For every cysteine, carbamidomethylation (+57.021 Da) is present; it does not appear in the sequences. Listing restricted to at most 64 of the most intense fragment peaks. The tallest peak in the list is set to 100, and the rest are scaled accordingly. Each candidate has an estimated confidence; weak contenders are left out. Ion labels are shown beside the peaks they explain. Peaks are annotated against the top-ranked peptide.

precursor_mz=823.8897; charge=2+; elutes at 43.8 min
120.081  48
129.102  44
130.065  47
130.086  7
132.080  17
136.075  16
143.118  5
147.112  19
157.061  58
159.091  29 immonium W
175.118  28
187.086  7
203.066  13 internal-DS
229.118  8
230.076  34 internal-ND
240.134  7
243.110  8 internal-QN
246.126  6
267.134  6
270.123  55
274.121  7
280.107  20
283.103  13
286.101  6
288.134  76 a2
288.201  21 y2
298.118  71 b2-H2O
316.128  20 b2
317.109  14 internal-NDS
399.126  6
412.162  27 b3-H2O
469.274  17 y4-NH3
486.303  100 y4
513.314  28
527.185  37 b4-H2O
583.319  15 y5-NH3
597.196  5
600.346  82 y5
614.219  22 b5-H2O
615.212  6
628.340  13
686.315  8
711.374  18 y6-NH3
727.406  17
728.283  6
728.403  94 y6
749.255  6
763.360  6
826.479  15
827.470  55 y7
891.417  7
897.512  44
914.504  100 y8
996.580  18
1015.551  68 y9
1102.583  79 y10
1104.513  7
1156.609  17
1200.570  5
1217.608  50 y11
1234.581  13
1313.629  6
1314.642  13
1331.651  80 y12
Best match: EWNDSTSVQNPTRL [99%]
Mods: none
Molecular formula: C69H107N21O26
Calculated monoisotopic mass: 1645.7696 Da
Mass error: -2.9 ppm
Matched intensity: 63%
Backbone bonds with an ion: 10 of 13
Protein: Deoxynucleoside triphosphate triphosphohydrolase SAMHD1 (SAMHD1, Q9Y3Z3)
Species: Homo sapiens
Measured neutral mass: 1645.765 Da
Stretches of unproven order: E1-W2, P11-T12, R13-L14

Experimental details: The sample was sourced from Homo sapiens. Recorded for this sample: clinical group: rheumatoid arthritis; material: CD14+ monocytes; treatment: tocilizumab; time: 4 months; method: LC-MS/MS Q Exactive. Fragmentation was carried out by HCD.